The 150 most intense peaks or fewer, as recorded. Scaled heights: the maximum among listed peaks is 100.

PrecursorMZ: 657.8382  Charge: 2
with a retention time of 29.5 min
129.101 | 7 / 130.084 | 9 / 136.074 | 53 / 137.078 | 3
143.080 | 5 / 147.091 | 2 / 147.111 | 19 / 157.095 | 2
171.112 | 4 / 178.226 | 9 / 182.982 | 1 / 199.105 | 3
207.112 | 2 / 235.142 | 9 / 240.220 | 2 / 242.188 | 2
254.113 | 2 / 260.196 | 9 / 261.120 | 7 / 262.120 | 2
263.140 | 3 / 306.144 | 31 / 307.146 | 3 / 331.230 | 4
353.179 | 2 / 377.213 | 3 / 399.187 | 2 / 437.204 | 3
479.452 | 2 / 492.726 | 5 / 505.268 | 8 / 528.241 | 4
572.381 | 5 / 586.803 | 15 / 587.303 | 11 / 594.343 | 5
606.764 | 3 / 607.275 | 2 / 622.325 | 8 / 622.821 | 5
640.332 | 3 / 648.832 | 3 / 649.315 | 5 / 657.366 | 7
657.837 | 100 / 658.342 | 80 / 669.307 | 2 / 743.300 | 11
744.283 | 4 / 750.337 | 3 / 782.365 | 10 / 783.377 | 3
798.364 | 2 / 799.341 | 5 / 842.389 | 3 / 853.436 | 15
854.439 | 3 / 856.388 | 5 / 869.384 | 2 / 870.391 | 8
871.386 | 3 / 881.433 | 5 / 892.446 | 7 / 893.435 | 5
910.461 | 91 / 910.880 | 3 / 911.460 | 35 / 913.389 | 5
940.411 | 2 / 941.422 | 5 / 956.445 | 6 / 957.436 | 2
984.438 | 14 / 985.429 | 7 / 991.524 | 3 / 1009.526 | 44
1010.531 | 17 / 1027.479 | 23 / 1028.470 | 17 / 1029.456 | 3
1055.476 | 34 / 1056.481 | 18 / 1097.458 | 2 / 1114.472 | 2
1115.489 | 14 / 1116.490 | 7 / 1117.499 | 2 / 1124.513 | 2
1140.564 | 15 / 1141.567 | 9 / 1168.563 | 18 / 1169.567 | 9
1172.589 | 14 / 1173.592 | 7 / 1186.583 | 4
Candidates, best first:
1. AAYVGGSDLQALK, carrying a sodium ion in place of a proton (+21.982 Da) at an undetermined site, 90%
Precursor neutral mass: 1313.662 Da
Labelled peaks: parent^2 at 657.837; y9 at 910.461; parent^2+i at 658.342; imm. Y at 136.074; y10 at 1009.526; y9+i at 911.460; b11 at 1055.476; b3 at 306.144; a11 at 1027.479; y1 at 147.111; b11+i at 1056.481; b12 at 1168.563; y10+i at 1010.531; y11^2 at 586.803; a12 at 1140.564; y8 at 853.436; b10 at 984.438; y11 at 1172.589; b8 at 743.300; y11^2+i at 587.303; YV-CO internal at 235.142; y2 at 260.196; b12+i at 1169.567; a12+i at 1141.567; y1-NH3 at 130.084; y10^2 at 505.268; y12^2 at 622.325; y9-H2O at 892.446; y11+i at 1173.592; y1-H2O at 129.101; a10 at 956.445; b2 at 143.080; parent-NH3^2 at 649.315; y9-NH3 at 893.435; y12^2+i at 622.821; b9 at 856.388; y5 at 572.381; y3 at 331.230; y10-H2O at 991.524; imm. Y+i at 137.078; YV internal at 263.140; parent-H2O^2 at 648.832; y8+i at 854.439; b3+i at 307.146; y2-H2O at 242.188

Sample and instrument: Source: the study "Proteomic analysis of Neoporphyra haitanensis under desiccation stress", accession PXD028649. Sample organism: Pyropia haitanensis. Recorded for this sample: material: thalli; treatment: hydrated (control). Protease: trypsin. The peptide ions were fragmented by HCD; the mass spectrometer was Orbitrap Fusion Lumos.